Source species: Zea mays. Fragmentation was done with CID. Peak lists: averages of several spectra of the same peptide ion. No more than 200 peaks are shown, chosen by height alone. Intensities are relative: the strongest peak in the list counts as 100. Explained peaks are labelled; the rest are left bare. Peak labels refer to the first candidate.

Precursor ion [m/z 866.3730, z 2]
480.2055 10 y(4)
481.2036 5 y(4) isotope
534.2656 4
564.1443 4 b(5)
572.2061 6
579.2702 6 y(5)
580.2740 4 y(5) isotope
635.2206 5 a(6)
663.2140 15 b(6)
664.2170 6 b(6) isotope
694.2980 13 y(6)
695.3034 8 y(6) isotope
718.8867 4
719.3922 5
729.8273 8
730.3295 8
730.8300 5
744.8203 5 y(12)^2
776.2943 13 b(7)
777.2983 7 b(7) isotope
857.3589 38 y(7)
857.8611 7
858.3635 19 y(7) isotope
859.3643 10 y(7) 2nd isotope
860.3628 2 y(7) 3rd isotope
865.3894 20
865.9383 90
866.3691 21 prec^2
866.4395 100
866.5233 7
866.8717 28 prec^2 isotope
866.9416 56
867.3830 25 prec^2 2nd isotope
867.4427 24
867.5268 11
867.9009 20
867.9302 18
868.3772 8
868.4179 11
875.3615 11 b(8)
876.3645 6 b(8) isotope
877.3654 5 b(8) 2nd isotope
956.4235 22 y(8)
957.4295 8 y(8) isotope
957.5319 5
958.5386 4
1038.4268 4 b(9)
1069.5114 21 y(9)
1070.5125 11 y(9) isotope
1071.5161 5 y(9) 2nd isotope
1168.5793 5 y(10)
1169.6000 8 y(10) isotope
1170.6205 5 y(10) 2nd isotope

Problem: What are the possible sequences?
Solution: GADC(+57.02)C(+57.02)VLVYDVN(+0.98)SMK (confidence 0.99)